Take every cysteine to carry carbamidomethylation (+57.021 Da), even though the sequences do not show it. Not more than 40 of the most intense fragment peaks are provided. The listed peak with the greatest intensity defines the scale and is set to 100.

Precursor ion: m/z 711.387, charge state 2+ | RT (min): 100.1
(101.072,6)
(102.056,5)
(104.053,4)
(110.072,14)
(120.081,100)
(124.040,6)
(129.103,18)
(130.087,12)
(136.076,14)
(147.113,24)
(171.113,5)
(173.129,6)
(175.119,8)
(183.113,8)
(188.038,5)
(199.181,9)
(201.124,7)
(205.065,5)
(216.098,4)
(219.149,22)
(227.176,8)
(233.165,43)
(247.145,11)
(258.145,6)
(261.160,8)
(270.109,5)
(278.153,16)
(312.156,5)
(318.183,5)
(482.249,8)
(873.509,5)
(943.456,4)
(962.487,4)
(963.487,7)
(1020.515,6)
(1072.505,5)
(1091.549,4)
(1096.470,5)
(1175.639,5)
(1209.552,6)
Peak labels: 147.113 = y1 +K; 873.509 = y8; 1175.639 = y11 +SSQ; 247.145 = b2 +VF; 962.487 = b9; 129.103 = y1-H2O; 130.087 = y1-NH3; 258.145 = y2-H2O; 219.149 = a2; 216.098 = internal SQ; 101.072 = Q immonium; 102.056 = E immonium; 120.081 = F immonium
Best candidate: VFSSQAIQTAIEK, high, 90%
PTMs: none
Calculated monoisotopic mass: 1420.7562 Da
Bonds covered: 4 of 12
Species: Caenorhabditis elegans
Order taken from the database: V1-F2, S3-Q5, A6-T9, A10-E12

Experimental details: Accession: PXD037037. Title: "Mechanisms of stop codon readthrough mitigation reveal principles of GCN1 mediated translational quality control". Species in the dataset: Caenorhabditis elegans and Homo sapiens. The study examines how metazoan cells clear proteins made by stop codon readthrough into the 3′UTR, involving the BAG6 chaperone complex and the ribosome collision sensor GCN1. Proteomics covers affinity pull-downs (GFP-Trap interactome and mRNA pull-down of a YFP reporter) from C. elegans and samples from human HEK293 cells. Digestion: trypsin. Fragment spectra were generated by HCD and measured on Q Exactive HF.